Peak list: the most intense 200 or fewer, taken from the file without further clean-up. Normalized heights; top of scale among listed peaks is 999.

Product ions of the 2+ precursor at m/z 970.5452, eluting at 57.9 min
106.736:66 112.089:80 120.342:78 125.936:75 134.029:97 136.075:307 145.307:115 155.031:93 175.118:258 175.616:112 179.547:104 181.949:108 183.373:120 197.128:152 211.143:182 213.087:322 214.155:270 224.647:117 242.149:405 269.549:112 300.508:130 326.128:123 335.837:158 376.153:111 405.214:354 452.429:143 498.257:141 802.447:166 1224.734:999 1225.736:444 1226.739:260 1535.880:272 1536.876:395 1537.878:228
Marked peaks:
mz,ion
175.12,y1
802.45,y8
1224.73,y12
1535.88,y15
242.15,b2
405.21,b3
214.16,a2
197.13,internal-VP
211.14,internal-PI
213.09,internal-PD
376.15,internal-YPD
136.08,immonium Y
1225.74,y12+i
1226.74,y12+2i
1536.88,y15+i
1537.88,y15+2i
Top candidate: QLYPDVPIVLGGIEASLR (90%)
PTMs: none; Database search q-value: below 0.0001; Measured neutral mass: 1939.076 Da; Residues the ladder does not order: Q1-L2, P4-V6, P7-L10, G11-L17

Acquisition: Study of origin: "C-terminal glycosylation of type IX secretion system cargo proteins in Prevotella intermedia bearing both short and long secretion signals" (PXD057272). The sample is from Prevotella intermedia ATCC 25611 = DSM 20706. Conditions of this sample: strain: ATCC 25611; medium: brain-heart infusion and tryptic soy broth with hemin, vitamin K and cysteine; time: 24 h growth. Enzyme: trypsin. Source instrument: Orbitrap Fusion Lumos.